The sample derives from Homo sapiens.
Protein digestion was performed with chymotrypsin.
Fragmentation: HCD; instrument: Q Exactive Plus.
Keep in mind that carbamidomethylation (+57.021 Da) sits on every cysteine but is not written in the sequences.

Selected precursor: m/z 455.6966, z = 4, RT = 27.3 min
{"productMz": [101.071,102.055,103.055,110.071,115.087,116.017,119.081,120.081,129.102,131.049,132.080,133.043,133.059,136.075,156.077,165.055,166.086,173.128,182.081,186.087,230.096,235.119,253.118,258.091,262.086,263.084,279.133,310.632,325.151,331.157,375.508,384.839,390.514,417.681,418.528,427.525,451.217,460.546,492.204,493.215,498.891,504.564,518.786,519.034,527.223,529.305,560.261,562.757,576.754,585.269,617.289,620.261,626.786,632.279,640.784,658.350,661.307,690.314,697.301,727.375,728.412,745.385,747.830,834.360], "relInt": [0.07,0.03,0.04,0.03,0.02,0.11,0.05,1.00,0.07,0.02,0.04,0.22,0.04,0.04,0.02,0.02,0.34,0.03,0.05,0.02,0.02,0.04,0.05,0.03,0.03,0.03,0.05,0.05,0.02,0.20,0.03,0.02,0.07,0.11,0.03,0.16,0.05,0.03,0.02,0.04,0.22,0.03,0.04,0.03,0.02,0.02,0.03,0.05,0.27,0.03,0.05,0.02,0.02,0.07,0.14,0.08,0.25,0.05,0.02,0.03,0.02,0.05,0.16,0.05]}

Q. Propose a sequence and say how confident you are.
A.
1. TCKRDPCPHQVDCF (high, 99%)

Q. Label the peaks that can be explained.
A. 166.086 -> y1, 262.086 -> b2, 661.307 -> b5, 331.157 -> b5++, 576.754 -> b9++, 384.839 -> b9+++, 640.784 -> b10++, 427.525 -> b10+++, 690.314 -> b11++, 460.546 -> b11+++, 747.830 -> b12++, 498.891 -> b12+++, 230.096 -> internal-PC-CO, 235.119 -> internal-PH, 258.091 -> internal-PC, 492.204 -> internal-PCPH, 560.261 -> internal-CKRD, 620.261 -> internal-PCPHQ, 101.071 -> imm. Q, 110.071 -> imm. H, 120.081 -> imm. F, 133.043 -> imm. C(cam)

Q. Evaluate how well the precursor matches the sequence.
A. We calculate m/z 455.6973, so the error is -1.5 ppm.

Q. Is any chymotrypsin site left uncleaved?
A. It has none.

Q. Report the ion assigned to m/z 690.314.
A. The peak at m/z 690.314 comes from b11++, that is, the first 11 residues (TCKRDPCPHQV), charge 2+.

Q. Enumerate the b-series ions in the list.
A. b2, b5, b9, b10, b11 and b12.